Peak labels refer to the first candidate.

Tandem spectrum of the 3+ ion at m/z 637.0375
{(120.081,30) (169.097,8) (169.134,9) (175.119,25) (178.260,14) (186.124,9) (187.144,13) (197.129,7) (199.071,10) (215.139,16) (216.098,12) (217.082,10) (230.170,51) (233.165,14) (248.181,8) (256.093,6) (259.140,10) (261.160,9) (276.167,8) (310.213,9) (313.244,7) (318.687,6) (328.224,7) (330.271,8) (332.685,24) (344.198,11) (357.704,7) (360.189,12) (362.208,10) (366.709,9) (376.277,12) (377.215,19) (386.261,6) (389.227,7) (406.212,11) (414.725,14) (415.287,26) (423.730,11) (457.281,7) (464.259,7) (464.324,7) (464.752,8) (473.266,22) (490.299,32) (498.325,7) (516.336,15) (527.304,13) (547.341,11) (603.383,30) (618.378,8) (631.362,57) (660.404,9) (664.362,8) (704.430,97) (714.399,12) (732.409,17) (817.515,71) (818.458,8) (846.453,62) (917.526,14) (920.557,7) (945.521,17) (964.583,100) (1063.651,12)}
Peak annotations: 175.12 (y1 +R), 276.17 (y2 +T), 377.22 (y3 +T), 490.30 (y4 +L), 603.38 (y5 +I), 704.43 (y6 +T), 817.52 (y7 +I), 964.58 (y8 +F), 1063.65 (y9 +V), 415.29 (b2 +K[+229.1629]G), 516.34 (b3 +T), 631.36 (b4 +D), 732.41 (b5 +T), 366.71 (b5++), 846.45 (b6 +N), 423.73 (b6++), 945.52 (b7 +V), 473.27 (b7++), 259.14 (y2-NH3), 360.19 (y3-NH3), 498.33 (b3-H2O), 714.40 (b5-H2O), 357.70 (b5-H2O++), 414.73 (b6-H2O++), 464.26 (b7-H2O++), 464.75 (b7-NH3++), 330.27 (a1), 818.46 (a6), 917.53 (a7), 187.14 (IT-CO internal), 197.13 (IT-H2O internal), 199.07 (TD-H2O internal), 215.14 (IT internal), 216.10 (TN internal), 217.08 (TD internal), 233.17 (FI-CO internal), 261.16 (FI internal), 310.21 (ITI-H2O internal), 328.22 (ITI internal), 344.20 (FIT-H2O internal), 362.21 (FIT internal), 120.08 (Imm-F), 230.17 (intact tag)
Putative peptide: K[+229.1629]GTDTNVFITILTTR 0.99
Molecular formula: C82[13C]4H146N21[15N]O26; Share of listed intensity explained: 83%; Residues the ladder does not order: K1-G2

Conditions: The sample originates from Cricetulus griseus. Digestion of the proteins employed trypsin. Instrument = Orbitrap Fusion Lumos; fragmentation = HCD.